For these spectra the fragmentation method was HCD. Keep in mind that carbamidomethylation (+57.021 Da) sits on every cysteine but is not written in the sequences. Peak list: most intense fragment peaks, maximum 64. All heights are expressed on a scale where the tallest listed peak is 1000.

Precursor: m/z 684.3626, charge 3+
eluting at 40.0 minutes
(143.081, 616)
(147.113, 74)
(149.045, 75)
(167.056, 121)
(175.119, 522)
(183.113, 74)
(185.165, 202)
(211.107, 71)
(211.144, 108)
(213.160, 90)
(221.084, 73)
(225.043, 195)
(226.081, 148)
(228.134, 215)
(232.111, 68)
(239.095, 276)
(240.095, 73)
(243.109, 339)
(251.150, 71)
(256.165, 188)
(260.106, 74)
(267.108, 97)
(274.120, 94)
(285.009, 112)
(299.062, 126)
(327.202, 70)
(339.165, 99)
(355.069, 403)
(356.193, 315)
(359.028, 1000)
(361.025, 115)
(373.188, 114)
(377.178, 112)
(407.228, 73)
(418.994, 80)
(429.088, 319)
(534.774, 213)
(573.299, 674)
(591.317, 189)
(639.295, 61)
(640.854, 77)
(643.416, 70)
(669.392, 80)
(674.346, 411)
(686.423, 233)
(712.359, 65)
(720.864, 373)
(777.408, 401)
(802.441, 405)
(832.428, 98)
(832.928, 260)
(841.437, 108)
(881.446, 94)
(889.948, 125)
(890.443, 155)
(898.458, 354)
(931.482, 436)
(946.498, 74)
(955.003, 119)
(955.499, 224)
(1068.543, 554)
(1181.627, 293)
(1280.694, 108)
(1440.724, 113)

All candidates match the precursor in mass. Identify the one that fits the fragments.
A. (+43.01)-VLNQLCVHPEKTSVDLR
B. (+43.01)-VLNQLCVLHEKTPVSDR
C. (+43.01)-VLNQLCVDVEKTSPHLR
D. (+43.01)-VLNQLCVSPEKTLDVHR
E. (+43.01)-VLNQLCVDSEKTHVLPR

Option: B; peptide: (+43.01)-VLNQLCVLHEKTPVSDR.

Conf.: 0.99
Fragment assignments:
| m/z | ion |
|---|---|
| 175.119 | y1 |
| 377.178 | y3 |
| 573.299 | y5 |
| 674.346 | y6 |
| 802.441 | y7 |
| 931.482 | y8 |
| 1068.543 | y9 |
| 534.774 | y9^2 |
| 1181.627 | y10 |
| 591.317 | y10^2 |
| 1280.694 | y11 |
| 640.854 | y11^2 |
| 1440.724 | y12 |
| 720.864 | y12^2 |
| 777.408 | y13^2 |
| 841.437 | y14^2 |
| 898.458 | y15^2 |
| 955.003 | y16^2 |
| 143.081 | b1 |
| 256.165 | b2 |
| 712.359 | y12-NH3^2 |
| 832.428 | y14-H2O^2 |
| 832.928 | y14-NH3^2 |
| 889.948 | y15-NH3^2 |
| 185.165 | internal VL-CO |
| 213.160 | internal VL |
| 228.134 | internal LN |
| 232.111 | internal CV-CO |
| 243.109 | internal NQ |
| 251.150 | internal LH |
| 260.106 | internal CV |
| 267.108 | internal HE |
| 274.120 | internal LC |
| 327.202 | internal KTP |
| 356.193 | internal LNQ |
| 373.188 | internal LCV |
| 890.443 | y15-NH3^2+i |
| 955.499 | y16^2+i |